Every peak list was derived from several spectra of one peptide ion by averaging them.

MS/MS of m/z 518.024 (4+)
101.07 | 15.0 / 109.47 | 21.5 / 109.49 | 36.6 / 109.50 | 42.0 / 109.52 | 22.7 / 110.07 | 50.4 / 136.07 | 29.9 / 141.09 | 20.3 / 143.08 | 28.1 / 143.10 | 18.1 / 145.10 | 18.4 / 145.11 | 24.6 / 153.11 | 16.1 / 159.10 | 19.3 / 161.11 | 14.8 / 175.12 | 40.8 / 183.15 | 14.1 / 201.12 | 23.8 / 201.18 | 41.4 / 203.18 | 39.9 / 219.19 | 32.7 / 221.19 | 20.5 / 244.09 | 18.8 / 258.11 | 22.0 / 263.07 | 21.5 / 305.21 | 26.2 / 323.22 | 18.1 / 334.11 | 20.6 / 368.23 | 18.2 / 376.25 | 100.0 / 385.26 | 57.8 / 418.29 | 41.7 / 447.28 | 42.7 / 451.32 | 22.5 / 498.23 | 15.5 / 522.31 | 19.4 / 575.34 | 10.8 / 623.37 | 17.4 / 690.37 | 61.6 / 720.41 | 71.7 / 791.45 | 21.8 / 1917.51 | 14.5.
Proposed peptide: [iTRAQ8plex]-AAQDIAAADM[Oxidation]APTHPIR
Match probability: 99%
Competing matches: none
Modified residues: an iTRAQ 8-plex tag on the N-terminus and oxidation on M10; Chemical formula: C81[13C]7H145N26[15N]O28S; Theoretical neutral mass: 2068.0678 Da; Explained intensity: 54%; Cleavages seen: 10 of 16; Protein match: 14-3-3-like protein G-BOX factor 14 lambda (GRF6, P48349); Taxon: Arabidopsis thaliana
Peak assignments:
101.07 Q immonium
110.07 H immonium
143.08 int. AA
175.12 y1
244.09 int. QD
258.11 int. AAD
263.07 int. DM[Oxidation]
305.21 whole tag
334.11 int. ADM[Oxidation]
368.23 y3-NH3
376.25 b1
385.26 y3
447.28 b2
522.31 y4
575.34 b3
623.37 y5
690.37 b4
720.41 y6
791.45 y7

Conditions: Species: Arabidopsis thaliana. Peptide fragmentation: HCD.